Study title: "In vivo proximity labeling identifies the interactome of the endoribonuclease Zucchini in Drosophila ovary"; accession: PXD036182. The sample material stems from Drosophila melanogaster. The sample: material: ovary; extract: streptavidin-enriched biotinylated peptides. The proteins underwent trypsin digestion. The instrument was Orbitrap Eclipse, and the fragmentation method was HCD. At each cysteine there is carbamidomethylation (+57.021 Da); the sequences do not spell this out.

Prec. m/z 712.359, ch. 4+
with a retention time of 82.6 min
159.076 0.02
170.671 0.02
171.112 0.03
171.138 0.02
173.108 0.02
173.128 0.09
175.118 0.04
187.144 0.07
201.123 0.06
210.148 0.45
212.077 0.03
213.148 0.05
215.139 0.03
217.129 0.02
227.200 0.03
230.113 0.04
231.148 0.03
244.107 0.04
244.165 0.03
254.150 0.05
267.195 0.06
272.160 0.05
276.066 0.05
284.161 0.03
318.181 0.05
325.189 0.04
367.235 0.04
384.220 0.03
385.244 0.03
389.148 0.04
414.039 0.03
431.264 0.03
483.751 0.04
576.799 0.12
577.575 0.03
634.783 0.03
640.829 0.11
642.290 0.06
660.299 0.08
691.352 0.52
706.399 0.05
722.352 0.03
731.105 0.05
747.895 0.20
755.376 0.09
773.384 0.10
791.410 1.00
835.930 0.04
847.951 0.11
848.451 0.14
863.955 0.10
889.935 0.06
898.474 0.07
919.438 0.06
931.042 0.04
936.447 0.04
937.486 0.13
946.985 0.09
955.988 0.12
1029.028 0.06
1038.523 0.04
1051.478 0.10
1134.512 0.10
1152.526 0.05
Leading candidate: LGTLCDLYDTLSITQSVIFCNTRR
Match probability: 99%
Close rivals: -
Chemical formula: C122H200N34O40S2 | Theoretical neutral mass: 2845.4102 Da | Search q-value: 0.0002 | Precursor neutral mass: 2845.407 Da | Order not shown by the fragments: L1-G2, C5-D6, S16-V17, I18-R23
Identified fragments: y1 (175.12) | y7++ (483.75) | y9++ (576.80) | y10++ (640.83) | y11++ (691.35) | y12++ (747.90) | y13++ (791.41) | y14++ (847.95) | y15++ (898.47) | y16++ (955.99) | b2 (171.11) | b3 (272.16) | b4 (385.24) | b6 (660.30) | b7 (773.38) | b8 (936.45) | b9 (1051.48) | b10 (1152.53) | y16-H2O++ (946.99) | b3-H2O (254.15) | b4-H2O (367.24) | b6-H2O (642.29) | b7-H2O (755.38) | b10-H2O (1134.51) | a3 (244.17) | GT internal (159.08) | LS-CO internal (173.13) | TL-CO internal (187.14) | LS internal (201.12) | TL internal (215.14) | TQ internal (230.11) | CD internal (276.07) | LCD internal (389.15) | y14++ iso1 (848.45)